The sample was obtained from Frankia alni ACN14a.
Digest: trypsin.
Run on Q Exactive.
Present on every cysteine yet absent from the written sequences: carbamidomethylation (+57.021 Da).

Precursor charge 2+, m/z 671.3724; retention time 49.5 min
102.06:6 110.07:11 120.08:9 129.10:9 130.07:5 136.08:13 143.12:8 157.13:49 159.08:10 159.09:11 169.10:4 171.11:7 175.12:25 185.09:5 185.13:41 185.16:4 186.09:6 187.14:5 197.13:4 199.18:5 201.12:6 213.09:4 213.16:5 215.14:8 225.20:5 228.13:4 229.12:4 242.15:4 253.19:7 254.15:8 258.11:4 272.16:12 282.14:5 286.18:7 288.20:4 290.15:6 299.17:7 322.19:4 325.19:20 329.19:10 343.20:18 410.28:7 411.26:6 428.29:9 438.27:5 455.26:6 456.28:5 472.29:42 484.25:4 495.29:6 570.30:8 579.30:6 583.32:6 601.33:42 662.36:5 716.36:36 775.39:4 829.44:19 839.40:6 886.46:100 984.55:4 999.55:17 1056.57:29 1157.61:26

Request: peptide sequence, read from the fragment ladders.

The precursor at m/z 671.3724, charge 2+, has a neutral mass of 1340.730 Da.

y ions read from the C-terminal end; the starting point is water plus a proton (19.018):
y1 175.12: +156.10 = R
y2 288.20: +113.08 = L/I
y4 472.29: +184.09 = a mass that would fit P + S
y5 601.33: +129.04 = E
y6 716.36: +115.03 = D
y7 829.44: +113.08 = L/I
y8 886.46: +57.02 = G
y9 999.55: +113.09 = L/I
y10 1056.57: +57.02 = G
y11 1157.61: +101.04 = T
Subtracting the last y ion from MH+: 184.13 = a mass that would fit A + L/I

Take a proton (1.007) as the start and read the b series from the N-terminus:
b2 185.13: +184.12 = a mass that would fit A + L/I
b3 286.18: +101.05 = T
b4 343.20: +57.02 = G
b5 456.28: +113.08 = L/I

Together the steps give [184.12 Da]TGLGLDE[184.09 Da]LR, with each open stretch written as its mass. L is written for L/I.

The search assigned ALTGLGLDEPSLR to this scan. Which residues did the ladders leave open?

Gap 184.12 -> AL (184.121)
Gap 184.09 -> PS (184.085)
The whole peptide comes to 1340.730 Da, against 1340.730 measured.

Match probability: 0.99
Annotated peaks:
| m/z | ion |
|---|---|
| 175.12 | y1 |
| 288.20 | y2 |
| 472.29 | y4 |
| 601.33 | y5 |
| 716.36 | y6 |
| 829.44 | y7 |
| 886.46 | y8 |
| 999.55 | y9 |
| 1056.57 | y10 |
| 1157.61 | y11 |
| 185.13 | b2 |
| 286.18 | b3 |
| 343.20 | b4 |
| 456.28 | b5 |
| 455.26 | y4-17 |
| 583.32 | y5-18 |
| 570.30 | y11-18^2+ |
| 325.19 | b4-18 |
| 438.27 | b5-18 |
| 495.29 | b6-18 |
| 157.13 | a2 |
| 428.29 | a5 |
| 143.12 | GL-28 internal |
| 159.08 | TG internal |
| 171.11 | GL internal |
| 185.09 | PS internal |
| 187.14 | LT-28 internal |
| 197.13 | LT-18 internal |
| 201.12 | SL internal |
| 215.14 | LT internal |
| 228.13 | GLG internal |
| 229.12 | LD internal |
| 254.15 | LTG-18 internal |
| 272.16 | LTG internal |
| 102.06 | imm E |